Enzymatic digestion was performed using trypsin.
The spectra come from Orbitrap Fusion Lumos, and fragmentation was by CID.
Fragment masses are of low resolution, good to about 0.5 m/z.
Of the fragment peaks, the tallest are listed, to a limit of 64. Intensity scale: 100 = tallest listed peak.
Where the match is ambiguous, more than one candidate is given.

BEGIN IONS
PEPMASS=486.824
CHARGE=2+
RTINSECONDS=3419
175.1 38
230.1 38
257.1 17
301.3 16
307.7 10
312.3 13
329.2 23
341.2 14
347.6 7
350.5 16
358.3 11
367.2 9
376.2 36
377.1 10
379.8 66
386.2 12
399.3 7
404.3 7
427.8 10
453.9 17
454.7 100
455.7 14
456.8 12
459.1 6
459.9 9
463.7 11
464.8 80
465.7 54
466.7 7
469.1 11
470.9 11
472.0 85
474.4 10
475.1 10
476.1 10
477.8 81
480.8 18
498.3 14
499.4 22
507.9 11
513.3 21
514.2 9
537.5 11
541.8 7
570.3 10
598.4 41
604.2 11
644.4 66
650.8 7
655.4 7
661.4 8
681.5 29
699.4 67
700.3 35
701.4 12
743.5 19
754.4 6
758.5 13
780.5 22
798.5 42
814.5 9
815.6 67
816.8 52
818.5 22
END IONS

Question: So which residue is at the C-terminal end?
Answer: Arginine, symbol R.

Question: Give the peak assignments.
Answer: y1 175.1, y4 474.4, y6 644.4, b1 329.2, b2 386.2, b3 499.4, b4 598.4, b5 699.4, b6 798.5, b5-H2O 681.5, b6-H2O 780.5, a1 301.3, a2 358.3, prec-H2O^2 477.8, b5 isotope 700.3

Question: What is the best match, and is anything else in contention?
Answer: [TMT6plex]-VGLVTVR
Posterior probability: 0.99

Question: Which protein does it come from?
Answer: IgGFc-binding protein (FCGBP, Q9Y6R7), residues 528 to 534.

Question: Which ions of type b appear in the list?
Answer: b1, b2, b3, b4, b5 and b6.

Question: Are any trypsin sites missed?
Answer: No site was missed.